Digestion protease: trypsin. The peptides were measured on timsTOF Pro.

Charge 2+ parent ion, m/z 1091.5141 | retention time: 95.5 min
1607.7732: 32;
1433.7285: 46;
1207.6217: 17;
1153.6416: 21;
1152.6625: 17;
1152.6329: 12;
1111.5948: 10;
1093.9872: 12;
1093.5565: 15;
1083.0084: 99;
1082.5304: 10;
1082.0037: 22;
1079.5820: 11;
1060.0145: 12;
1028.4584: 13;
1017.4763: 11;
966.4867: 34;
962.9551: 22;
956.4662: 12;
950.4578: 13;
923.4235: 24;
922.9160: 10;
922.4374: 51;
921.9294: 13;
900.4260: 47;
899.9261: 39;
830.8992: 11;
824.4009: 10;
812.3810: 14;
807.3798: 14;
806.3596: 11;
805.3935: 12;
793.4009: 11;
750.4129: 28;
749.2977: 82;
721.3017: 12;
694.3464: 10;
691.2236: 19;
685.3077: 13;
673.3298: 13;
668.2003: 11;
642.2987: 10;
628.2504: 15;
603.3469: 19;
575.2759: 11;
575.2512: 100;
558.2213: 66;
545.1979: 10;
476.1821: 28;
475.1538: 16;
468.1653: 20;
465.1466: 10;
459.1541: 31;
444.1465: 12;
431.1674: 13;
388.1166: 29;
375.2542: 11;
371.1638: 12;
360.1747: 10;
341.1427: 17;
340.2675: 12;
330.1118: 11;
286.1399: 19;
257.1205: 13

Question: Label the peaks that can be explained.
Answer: y5 (603.3469), y6 +F (750.4129), y8 +SE (966.4867), y9 +L (1079.5820), y10 +Q (1207.6217), y12 +PE (1433.7285), y13 +C(+71.04) (1607.7732), y16^2+ +M(+15.99)AV (962.9551), b4 (476.1821), b5 +V (575.2512), b6 +C(+71.04) (749.2977), b3-NH3 (388.1166), b4-NH3 (459.1541), b5-NH3 (558.2213), a6 (721.3017), precursor-NH3^2+ (1083.0084)

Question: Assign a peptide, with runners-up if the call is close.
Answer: QEM(+15.99)AVC(+71.04)PEQLSEFLDSLR (secure)